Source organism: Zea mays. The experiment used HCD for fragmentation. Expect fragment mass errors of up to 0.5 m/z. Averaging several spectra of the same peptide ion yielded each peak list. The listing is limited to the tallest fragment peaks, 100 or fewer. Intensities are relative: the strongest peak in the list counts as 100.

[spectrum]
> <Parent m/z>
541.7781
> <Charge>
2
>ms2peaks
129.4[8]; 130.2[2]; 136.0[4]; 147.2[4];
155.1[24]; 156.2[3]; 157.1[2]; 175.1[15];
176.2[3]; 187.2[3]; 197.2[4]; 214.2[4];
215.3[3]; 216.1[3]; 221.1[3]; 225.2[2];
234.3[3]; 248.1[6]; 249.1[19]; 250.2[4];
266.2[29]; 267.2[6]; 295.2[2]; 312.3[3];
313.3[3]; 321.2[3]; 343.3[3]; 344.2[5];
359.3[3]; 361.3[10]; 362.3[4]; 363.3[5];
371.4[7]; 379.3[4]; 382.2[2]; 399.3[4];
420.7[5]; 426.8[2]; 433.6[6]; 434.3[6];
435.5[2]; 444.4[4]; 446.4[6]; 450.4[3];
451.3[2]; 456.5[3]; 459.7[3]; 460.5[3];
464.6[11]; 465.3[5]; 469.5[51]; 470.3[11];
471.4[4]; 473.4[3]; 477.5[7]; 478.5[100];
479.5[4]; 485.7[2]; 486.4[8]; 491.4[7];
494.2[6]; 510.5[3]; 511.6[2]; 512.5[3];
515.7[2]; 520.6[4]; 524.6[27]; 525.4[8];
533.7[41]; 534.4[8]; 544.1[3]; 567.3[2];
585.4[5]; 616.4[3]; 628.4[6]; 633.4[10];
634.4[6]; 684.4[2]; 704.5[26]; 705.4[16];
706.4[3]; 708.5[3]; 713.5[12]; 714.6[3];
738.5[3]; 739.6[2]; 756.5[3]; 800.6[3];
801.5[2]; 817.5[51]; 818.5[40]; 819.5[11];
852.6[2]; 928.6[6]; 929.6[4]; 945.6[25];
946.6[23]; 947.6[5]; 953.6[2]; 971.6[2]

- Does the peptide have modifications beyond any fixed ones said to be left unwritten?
  No, none.

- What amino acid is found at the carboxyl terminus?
  R, arginine.

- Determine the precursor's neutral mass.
  Mass (neutral) 1081.542 Da, computed as (m/z − 1.00728) × 2.

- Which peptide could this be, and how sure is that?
  HQLAYASHR
ID confidence: 0.99

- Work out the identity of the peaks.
  175.1: y1, 312.3: y2, 399.3: y3, 470.3: y4, 633.4: y5, 704.5: y6, 817.5: y7, 945.6: y8, 266.2: b2, 379.3: b3, 450.4: b4, 684.4: b6, 295.2: y2-NH3, 616.4: y5-NH3, 248.1: b2-H2O, 249.1: b2-NH3, 361.3: b3-H2O, 533.7: precursor-NH3(2+), 471.4: y4+i, 705.4: y6+i

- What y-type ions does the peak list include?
  y1, y2, y3, y4, y5, y6, y7 and y8.

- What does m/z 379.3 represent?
  m/z 379.3: b3, the first 3 residues (HQL), charge 1+.

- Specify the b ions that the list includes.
  b2, b3, b4 and b6.